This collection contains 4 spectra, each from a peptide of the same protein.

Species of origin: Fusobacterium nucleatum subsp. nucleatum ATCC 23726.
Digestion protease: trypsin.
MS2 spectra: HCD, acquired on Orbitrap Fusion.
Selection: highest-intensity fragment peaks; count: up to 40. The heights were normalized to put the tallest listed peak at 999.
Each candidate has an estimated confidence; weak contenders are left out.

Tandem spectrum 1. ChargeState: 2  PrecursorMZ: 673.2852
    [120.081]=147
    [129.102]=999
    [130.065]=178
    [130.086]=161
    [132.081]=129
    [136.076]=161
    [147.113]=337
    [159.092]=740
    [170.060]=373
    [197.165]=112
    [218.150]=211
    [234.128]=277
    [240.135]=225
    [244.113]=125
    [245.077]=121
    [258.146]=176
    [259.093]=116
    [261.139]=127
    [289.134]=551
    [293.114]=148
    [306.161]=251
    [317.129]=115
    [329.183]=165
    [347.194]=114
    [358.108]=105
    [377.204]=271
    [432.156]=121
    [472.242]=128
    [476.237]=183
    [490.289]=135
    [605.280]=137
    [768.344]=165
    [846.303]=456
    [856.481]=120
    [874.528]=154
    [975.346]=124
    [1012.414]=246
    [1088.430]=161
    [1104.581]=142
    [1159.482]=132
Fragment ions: {"147.113": "y1", "218.150": "y2", "347.194": "y3", "476.237": "y4", "605.280": "y5", "768.344": "y6", "1012.414": "y8", "1159.482": "y9", "129.102": "y1-H2O", "130.086": "y1-NH3", "329.183": "y3-H2O", "306.161": "a2", "120.081": "imm F", "136.076": "imm Y", "159.092": "imm W"}
Proposed sequence: WFDEYEEEAK
Conf.: almost certain
Alternative assignments: none

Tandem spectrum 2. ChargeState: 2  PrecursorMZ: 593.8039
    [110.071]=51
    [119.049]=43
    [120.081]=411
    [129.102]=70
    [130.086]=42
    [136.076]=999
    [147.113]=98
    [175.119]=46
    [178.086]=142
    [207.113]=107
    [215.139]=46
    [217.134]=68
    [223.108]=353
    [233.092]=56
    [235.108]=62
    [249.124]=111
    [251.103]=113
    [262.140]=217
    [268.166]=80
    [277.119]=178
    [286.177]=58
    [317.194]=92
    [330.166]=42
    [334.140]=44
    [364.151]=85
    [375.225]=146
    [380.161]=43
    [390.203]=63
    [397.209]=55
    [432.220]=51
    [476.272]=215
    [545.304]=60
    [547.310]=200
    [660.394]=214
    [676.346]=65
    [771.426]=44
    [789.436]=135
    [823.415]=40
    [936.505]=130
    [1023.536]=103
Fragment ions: {"147.113": "y1", "262.140": "y2", "375.225": "y3", "476.272": "y4", "547.310": "y5", "660.394": "y6", "789.436": "y7", "936.505": "y8", "1023.536": "y9", "251.103": "b2", "129.102": "y1-H2O", "130.086": "y1-NH3", "771.426": "y7-H2O", "233.092": "b2-H2O", "380.161": "b3-H2O", "223.108": "a2", "207.113": "int. SF-CO", "215.139": "int. TL", "235.108": "int. SF", "249.124": "int. FE-CO", "268.166": "int. LAT-H2O", "277.119": "int. FE", "286.177": "int. LAT", "330.166": "int. TLD", "364.151": "int. SFE", "390.203": "int. FEL", "120.081": "imm F", "136.076": "imm Y"}
Proposed sequence: YSFELATLDK
Conf.: almost certain
Alternative assignments: none
Probable second peptide in the scan: IAHKYEIPFMLDAAR, 3+, precursor 592.32. Ions: y1 175.119, y3 317.194, y4 432.220, y5 545.304, y6 676.346, y7 823.415

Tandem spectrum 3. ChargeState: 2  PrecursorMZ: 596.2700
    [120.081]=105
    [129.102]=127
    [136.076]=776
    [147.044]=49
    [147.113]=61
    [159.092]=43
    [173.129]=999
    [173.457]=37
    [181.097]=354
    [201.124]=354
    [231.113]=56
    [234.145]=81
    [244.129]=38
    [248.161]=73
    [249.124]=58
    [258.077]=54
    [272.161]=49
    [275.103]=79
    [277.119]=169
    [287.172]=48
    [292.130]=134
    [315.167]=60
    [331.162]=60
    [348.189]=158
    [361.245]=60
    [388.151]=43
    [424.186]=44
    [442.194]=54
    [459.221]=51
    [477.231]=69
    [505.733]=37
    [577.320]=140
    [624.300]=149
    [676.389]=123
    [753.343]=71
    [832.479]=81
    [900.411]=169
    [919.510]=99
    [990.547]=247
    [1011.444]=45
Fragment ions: {"147.113": "y1", "234.145": "y2", "348.189": "y3", "477.231": "y4", "624.300": "y5", "753.343": "y6", "900.411": "y7", "292.130": "b2", "129.102": "y1-H2O", "331.162": "y3-NH3", "459.221": "y4-H2O", "442.194": "y7-NH3++", "1011.444": "y8-NH3", "505.733": "y8-H2O++", "275.103": "b2-NH3", "424.186": "int. FEF", "120.081": "imm F", "136.076": "imm Y"}
Proposed sequence: YQFEFENSK
Conf.: almost certain
Alternative assignments: none
Probable second peptide in the scan: TVASGVVSEITK, 2+, precursor 595.84. Ions: b2 201.124, y2 248.161, b3 272.161, y3 361.245, y5 577.320, y6 676.389, y8 832.479, y9 919.510, y10 990.547

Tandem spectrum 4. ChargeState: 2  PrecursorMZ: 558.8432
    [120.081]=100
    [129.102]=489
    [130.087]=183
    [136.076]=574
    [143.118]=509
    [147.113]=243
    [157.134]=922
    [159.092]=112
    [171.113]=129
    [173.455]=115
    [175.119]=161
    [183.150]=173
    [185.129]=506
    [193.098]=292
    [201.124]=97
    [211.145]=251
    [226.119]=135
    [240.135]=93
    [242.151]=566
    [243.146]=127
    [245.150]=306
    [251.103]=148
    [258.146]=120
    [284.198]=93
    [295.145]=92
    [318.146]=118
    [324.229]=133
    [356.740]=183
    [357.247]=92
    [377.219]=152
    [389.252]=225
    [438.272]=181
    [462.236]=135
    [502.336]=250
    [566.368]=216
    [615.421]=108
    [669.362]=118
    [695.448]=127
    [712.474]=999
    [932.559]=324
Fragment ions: {"147.113": "y1", "389.252": "y3", "502.336": "y4", "615.421": "y5", "712.474": "y6", "356.740": "y6++", "438.272": "y7++", "932.559": "y8", "185.129": "b2", "242.151": "b3", "129.102": "y1-H2O", "130.087": "y1-NH3", "695.448": "y6-NH3", "157.134": "a2", "143.118": "int. LG-CO", "171.113": "int. LG", "183.150": "int. PL-CO", "211.145": "int. PL", "243.146": "int. NK", "318.146": "int. GYP", "324.229": "int. PLL", "566.368": "int. PLLNK", "136.076": "imm Y"}
Proposed sequence: ALGYPLLNKK
Conf.: almost certain
Alternative assignments: none

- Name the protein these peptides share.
  Glycine--tRNA ligase alpha subunit (glyQ, Q8RH45).

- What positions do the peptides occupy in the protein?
  YQFEFENSK (190-198), YSFELATLDK (199-208), WFDEYEEEAK (212-221), ALGYPLLNKK (281-290).

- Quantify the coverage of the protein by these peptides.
  The covered part amounts to 39 of 290 residues (13%).